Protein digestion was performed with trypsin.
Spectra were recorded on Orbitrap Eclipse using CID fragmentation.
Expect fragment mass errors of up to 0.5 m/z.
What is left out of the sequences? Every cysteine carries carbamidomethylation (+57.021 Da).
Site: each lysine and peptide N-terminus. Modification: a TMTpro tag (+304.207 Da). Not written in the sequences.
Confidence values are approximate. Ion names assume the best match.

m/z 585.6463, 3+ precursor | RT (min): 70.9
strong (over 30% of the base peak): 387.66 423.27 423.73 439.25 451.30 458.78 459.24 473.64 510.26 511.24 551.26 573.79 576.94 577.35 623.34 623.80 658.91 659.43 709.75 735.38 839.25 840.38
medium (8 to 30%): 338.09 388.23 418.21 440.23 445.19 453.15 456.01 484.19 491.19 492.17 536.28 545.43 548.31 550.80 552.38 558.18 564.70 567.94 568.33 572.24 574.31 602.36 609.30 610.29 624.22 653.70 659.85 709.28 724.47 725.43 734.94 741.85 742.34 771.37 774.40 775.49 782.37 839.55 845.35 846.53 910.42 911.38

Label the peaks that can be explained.
* 338.09 = y2 +YR
* 439.25 = y3 +T
* 510.26 = y4 +A
* 609.30 = y5 +V
* 724.47 = y6 +D
* 839.25 = y7 +D
* 910.42 = y8 +A
* 456.01 = y8 2+
* 491.19 = y9 2+ +A
* 577.35 = y11 2+ +DG
* 418.21 = b1 +L
* 602.36 = b3 +LA
* 774.40 = b5 +DG
* 845.35 = b6 +A
* 458.78 = b7 2+ +A
* 573.79 = b9 2+ +DD
* 623.80 = b10 2+ +V
* 658.91 = b11 2+ +A
* 709.75 = b12 2+ +T
* 440.23 = y3 isotope

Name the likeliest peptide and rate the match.
LLADGAADDVATYR (near certain, 99%)

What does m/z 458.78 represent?
m/z 458.78 is due to b7 2+, that is, the first 7 residues (LLADGAA), charge 2+.

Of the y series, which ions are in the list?
y2, y3, y4, y5, y6, y7, y8, y9 and y11.

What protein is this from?
Nucleotide exchange factor GrpE (KY5_6295c, A0A291QIN4), residues 49 to 62.

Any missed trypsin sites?
Missed cleavages: none.